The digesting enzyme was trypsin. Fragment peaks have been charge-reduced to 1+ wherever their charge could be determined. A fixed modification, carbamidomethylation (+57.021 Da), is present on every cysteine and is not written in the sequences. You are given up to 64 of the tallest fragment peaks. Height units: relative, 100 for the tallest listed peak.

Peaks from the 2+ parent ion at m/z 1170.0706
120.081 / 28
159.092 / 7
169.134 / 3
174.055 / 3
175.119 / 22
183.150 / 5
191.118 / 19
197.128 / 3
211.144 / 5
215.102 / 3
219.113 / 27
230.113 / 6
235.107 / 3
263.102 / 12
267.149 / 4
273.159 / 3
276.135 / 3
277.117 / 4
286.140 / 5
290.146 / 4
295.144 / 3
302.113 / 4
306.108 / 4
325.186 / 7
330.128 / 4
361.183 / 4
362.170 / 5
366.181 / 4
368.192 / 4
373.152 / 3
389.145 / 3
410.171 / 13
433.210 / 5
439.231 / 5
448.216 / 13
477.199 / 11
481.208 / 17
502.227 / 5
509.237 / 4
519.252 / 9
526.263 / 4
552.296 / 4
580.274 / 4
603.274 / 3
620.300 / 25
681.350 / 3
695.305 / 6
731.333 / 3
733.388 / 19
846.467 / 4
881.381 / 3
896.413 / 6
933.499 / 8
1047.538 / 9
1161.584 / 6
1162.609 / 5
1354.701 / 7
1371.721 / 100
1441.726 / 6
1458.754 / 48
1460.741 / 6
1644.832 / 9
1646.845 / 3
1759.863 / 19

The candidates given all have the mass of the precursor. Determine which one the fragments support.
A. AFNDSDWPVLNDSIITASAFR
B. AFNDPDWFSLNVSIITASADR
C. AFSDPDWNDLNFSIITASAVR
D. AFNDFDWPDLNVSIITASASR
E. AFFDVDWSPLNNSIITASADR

The peptide is AFFDVDWSPLNNSIITASADR (E). Looking at matched b and y ions, we get 2 for A, 10 for B, 2 for C, 2 for D and 21 for E.

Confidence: 99%
Explained peaks: immonium F at 120.081, immonium W at 159.092, y1 at 175.119, int(PL-CO) at 183.150, a2 at 191.118, int(PL) at 211.144, int(DV) at 215.102, b2 at 219.113, int(ASA) at 230.113, int(FD-CO) at 235.107, int(FD) at 263.102, int(FF-CO) at 267.149, y2 at 290.146, int(FF) at 295.144, int(DW) at 302.113, int(PLN) at 325.186, int(DVD) at 330.128, y3 at 361.183, int(FDV) at 362.170, b3 at 366.181, int(DWS) at 389.145, int(FFD) at 410.171, int(PLNN) at 439.231, y4 at 448.216, int(FDVD) at 477.199, b4 at 481.208, y5-NH3 at 502.227, int(FFDV) at 509.237, y5 at 519.252, int(PLNNS) at 526.263, b5 at 580.274, y6-NH3 at 603.274, y6 at 620.300, b6 at 695.305, y7 at 733.388, y8 at 846.467, b7 at 881.381, y9 at 933.499, y10 at 1047.538, y11 at 1161.584, y13-NH3 at 1354.701, y13 at 1371.721, y14-NH3 at 1441.726, y14 at 1458.754, y15 at 1644.832, y16 at 1759.863